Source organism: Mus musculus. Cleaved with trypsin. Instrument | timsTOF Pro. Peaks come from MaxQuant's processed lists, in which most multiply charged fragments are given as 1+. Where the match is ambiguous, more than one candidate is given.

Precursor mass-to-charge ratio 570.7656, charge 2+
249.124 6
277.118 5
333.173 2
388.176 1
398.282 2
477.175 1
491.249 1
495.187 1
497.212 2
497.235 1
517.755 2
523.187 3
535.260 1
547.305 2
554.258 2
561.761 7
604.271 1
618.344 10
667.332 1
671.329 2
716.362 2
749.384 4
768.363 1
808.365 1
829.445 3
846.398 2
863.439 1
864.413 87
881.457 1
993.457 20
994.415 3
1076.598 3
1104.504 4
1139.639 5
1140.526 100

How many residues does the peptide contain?
Length: 9 residues.

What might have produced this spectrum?
FEDMAK[+86.0368]ADK, probability 0.90

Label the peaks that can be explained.
prec (1140.526) | y7 (864.413) | y8 (993.457) | y5 (618.344) | prec-H2O^2+ (561.761) | a2 (249.124) | b2 (277.118) | y6 (749.384) | b4 (523.187) | b8 (994.415) | y7-H2O (846.398) | y4 (547.305) | y3 (333.173) | y8^2+ (497.235) | a4 (495.187) | b6 (808.365)

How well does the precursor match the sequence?
Against the calculated m/z of 570.7657, the error is -0.2 ppm.

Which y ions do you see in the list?
y3, y4, y5, y6, y7 and y8.

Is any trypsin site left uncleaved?
None were missed.

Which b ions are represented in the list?
b2, b4, b6 and b8.